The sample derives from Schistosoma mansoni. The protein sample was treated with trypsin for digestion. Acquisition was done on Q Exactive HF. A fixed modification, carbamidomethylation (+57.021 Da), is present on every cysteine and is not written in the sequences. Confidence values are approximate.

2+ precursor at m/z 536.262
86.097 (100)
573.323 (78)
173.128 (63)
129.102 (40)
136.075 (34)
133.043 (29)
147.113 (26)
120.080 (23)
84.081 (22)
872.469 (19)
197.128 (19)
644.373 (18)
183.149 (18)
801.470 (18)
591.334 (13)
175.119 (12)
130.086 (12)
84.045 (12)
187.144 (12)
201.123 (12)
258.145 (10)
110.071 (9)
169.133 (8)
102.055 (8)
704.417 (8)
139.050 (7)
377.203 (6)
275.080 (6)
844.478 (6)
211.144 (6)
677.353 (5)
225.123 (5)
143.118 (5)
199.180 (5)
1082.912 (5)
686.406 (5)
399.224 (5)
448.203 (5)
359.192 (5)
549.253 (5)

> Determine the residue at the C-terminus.
Lysine, i.e. K.

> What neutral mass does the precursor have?
By the relation M = (m/z − 1.00728) × 2, M is 1070.509 Da.

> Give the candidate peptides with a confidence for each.
[-17.0265]-QLCNPVTEK
Confidence: 98%

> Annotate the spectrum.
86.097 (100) immonium L/I
573.323 (78) y5
173.128 (63) unknown
129.102 (40) y1-18
136.075 (34) unknown
133.043 (29) immonium C(cam)
147.113 (26) y1
120.080 (23) unknown
84.081 (22) immonium K-17
872.469 (19) unknown
197.128 (19) a2
644.373 (18) unknown
183.149 (18) unknown
801.470 (18) unknown
591.334 (13) unknown
175.119 (12) unknown
130.086 (12) y1-17
84.045 (12) a1
187.144 (12) unknown
201.123 (12) unknown
258.145 (10) y2-18
110.071 (9) unknown
169.133 (8) unknown
102.055 (8) immonium E
704.417 (8) unknown
139.050 (7) unknown
377.203 (6) y3
275.080 (6) unknown
844.478 (6) unknown
211.144 (6) unknown
677.353 (5) unknown
225.123 (5) b2
143.118 (5) unknown
199.180 (5) unknown
1082.912 (5) unknown
686.406 (5) unknown
399.224 (5) unknown
448.203 (5) unknown
359.192 (5) y3-18
549.253 (5) unknown

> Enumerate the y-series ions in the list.
y1, y3 and y5.